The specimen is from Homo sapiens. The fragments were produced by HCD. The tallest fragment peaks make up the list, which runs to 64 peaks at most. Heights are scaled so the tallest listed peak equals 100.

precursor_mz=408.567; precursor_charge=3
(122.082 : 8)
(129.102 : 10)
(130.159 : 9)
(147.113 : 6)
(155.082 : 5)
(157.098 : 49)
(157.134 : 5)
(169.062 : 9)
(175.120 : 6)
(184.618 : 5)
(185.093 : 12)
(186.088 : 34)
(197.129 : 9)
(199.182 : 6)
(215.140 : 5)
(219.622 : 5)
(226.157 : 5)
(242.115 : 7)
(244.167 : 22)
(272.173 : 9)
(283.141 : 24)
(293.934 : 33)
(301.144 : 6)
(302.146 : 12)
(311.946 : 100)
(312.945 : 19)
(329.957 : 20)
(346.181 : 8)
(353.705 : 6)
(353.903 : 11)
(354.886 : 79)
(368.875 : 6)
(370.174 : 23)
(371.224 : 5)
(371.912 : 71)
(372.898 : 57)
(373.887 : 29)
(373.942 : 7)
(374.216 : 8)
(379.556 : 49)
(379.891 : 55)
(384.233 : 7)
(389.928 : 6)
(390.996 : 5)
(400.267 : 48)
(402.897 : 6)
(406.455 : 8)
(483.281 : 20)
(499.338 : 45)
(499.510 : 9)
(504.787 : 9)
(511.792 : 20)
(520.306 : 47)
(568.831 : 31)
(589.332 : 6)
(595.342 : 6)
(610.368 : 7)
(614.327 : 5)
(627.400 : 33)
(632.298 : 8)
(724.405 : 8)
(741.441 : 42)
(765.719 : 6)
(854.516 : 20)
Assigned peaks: 147.113 = y1 +K, 244.167 = y2 +P, 400.267 = y3 +R, 499.338 = y4 +V, 627.400 = y5 +Q, 741.441 = y6 +N, 371.224 = y6++, 854.516 = y7 +I, 520.306 = y9++ +GQ, 568.831 = y10++ +P, 379.556 = y10+++, 185.093 = b2 +SP, 242.115 = b3 +G, 370.174 = b4 +Q, 129.102 = y1-H2O, 226.157 = y2-H2O, 610.368 = y5-NH3, 483.281 = y8-NH3++, 511.792 = y9-NH3++, 157.098 = a2, 402.897 = prec-NH3+++, 283.141 = int(PGQ), 379.891 = y10+++ isotope
Possible peptides:
#1 SPGQINQVRPK (confidence 99%)
PTMs: none
Molecular formula: C52H90N18O16
Backbone bonds with an ion: 10 of 10
Organism: Homo sapiens